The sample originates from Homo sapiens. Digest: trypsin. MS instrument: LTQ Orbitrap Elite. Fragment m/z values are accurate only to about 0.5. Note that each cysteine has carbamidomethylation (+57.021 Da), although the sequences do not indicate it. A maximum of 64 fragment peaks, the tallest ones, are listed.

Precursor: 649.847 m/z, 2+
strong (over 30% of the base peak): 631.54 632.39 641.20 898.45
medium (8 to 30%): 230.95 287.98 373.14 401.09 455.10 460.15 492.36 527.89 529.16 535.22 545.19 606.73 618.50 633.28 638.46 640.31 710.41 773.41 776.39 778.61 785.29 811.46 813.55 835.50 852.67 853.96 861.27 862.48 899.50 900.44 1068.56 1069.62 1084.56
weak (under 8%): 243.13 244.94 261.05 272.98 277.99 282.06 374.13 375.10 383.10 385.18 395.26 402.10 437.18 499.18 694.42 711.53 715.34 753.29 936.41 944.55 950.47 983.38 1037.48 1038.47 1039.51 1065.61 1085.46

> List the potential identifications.
TEGISTSDIITR[+6.0201]
Certainty: very strong, 99%
Also possible: n/a

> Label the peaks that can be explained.
b2 230.95 | y2 282.06 | b3 287.98 | a4 373.14 | b4-H2O 383.10 | y3 395.26 | b4 401.09 | b4 13C 402.10 | a5 460.15 | precursor-H2O++ 641.20 | y6 710.41 | y6 13C 711.53 | y7 811.46 | y8 898.45 | y8 13C 899.50 | y10 1068.56 | y10 13C 1069.62

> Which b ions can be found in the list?
b2, b3 and b4.

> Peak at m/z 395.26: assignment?
m/z 395.26 represents y3, namely the last 3 residues (ITR), charge 1+.

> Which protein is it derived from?
Choline-phosphate cytidylyltransferase A (PCYT1A, P49585), residues 197 to 208 (other genes whose proteins hold it: 1).